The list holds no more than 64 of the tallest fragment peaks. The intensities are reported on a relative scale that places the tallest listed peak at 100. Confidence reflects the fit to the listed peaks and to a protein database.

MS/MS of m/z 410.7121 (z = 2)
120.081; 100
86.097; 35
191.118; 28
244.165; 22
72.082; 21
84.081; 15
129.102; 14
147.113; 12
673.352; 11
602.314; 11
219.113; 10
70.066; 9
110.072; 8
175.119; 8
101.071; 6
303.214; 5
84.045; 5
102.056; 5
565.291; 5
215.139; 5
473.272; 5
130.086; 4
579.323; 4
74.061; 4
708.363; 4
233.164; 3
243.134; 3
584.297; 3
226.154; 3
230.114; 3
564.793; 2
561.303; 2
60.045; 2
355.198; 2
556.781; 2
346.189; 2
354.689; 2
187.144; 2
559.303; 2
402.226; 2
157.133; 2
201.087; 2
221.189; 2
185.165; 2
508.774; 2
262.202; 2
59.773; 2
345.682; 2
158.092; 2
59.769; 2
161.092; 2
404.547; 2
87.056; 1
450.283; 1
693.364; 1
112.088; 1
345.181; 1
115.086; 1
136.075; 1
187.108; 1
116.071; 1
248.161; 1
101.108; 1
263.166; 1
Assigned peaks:
147.113  y1 +K
244.165  y2 +P
473.272  y4 +TQ
602.314  y5 +E
673.352  y6 +A
219.113  b2 +FA
129.102  y1-H2O
130.086  y1-NH3
226.154  y2-H2O
355.198  y3-NH3
191.118  a2
201.087  internal-AE
230.114  internal-TQ
70.066  imm P
74.061  imm T
84.045  imm E-H2O
84.081  imm K-NH3
101.071  imm Q
101.108  imm K
102.056  imm E
120.081  imm F
Proposed sequence: FAETQPK
Confidence in the match: high
Alternatives: nothing close
Modified residues: none
Precursor error: -3.7 ppm
Bond coverage: 5 of 6
Protein's organism: Homo sapiens

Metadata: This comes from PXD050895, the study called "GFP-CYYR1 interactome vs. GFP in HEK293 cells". Sample organism: Homo sapiens. Recorded for this sample: strain: HEK293; material: cell lysate; extract: GFP-Trap affinity pull-down. The protease used was trypsin. Precursors were fragmented using HCD; instrument: Q Exactive HF-X.